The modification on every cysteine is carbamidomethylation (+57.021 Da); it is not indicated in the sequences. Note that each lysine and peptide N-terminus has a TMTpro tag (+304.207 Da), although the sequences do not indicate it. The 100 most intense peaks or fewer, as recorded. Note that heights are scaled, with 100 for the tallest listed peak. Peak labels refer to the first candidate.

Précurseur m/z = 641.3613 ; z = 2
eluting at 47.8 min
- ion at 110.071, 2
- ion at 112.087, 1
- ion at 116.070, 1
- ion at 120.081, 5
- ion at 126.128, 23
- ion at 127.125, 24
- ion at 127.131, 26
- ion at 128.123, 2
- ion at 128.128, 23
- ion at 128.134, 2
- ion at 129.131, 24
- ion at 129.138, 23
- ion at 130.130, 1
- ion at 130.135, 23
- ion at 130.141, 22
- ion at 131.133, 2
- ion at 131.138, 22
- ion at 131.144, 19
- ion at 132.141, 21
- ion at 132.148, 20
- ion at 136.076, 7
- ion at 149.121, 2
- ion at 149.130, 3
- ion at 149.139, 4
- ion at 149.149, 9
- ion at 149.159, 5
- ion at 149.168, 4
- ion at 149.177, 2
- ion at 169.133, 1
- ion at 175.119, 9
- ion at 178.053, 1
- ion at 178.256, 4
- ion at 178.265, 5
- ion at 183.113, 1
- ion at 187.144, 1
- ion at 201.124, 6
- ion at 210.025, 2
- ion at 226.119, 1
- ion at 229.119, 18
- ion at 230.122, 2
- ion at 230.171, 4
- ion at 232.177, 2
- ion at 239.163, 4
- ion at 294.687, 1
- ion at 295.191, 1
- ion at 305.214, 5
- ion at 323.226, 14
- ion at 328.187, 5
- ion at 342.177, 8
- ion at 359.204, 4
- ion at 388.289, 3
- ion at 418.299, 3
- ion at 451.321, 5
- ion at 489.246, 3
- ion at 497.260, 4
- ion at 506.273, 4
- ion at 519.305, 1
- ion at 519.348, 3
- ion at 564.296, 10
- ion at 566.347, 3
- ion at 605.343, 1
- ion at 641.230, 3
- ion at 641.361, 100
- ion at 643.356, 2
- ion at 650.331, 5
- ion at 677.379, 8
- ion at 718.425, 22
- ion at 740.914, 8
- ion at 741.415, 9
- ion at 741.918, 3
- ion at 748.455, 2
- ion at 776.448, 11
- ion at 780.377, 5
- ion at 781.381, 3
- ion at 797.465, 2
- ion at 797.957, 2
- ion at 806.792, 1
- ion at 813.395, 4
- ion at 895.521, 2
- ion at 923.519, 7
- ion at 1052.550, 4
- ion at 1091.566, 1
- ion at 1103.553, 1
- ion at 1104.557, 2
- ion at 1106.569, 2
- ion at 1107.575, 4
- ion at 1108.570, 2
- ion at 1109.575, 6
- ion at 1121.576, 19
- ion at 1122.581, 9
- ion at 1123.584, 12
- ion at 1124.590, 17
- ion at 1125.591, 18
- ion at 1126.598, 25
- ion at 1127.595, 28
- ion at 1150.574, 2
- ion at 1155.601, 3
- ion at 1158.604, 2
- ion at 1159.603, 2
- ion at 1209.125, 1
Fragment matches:
precursor 2+	641.36
reporter ion	127.13
reporter ion	127.13
reporter ion	129.13
reporter ion	128.13
reporter ion	126.13
reporter ion	130.14
reporter ion	129.14
reporter ion	130.14
reporter ion	131.14
y6	718.43
reporter ion	132.14
reporter ion	132.15
reporter ion	131.14
b5	776.45
b3	564.30
y1	175.12
y3-NH3	342.18
b4	677.38
b6	923.52
int(DLV)	328.19
cleaved tag	305.21
immonium F	120.08
y3	359.20
y4	506.27
y4-NH3	489.25
a5	748.46
reporter ion	128.13
reporter ion	128.12
a6	895.52
reporter ion	131.13
immonium R-NH3	112.09
reporter ion	130.13
y5	605.34
Proposed peptide: GSDLVFPSR
Match confidence: 99%
Alternative assignments: none found
Mods: only the fixed ones
Explained intensity: 59%
Bond coverage: 5 of 8
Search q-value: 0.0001
From protein: Serine/threonine-protein phosphatase 2A regulatory subunit B'' subunit delta (Ppp2r3d, Q9Z176)
Protein positions: 29-37
Protein's organism: Mus musculus
Order taken from the database: G1-D3, P7-S8

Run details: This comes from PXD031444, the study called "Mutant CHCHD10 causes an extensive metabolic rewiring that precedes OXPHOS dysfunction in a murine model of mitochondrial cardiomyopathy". The sample material stems from Mus musculus. The sample: material: heart. enzyme=trypsin. Measured on Orbitrap Fusion Lumos (HCD).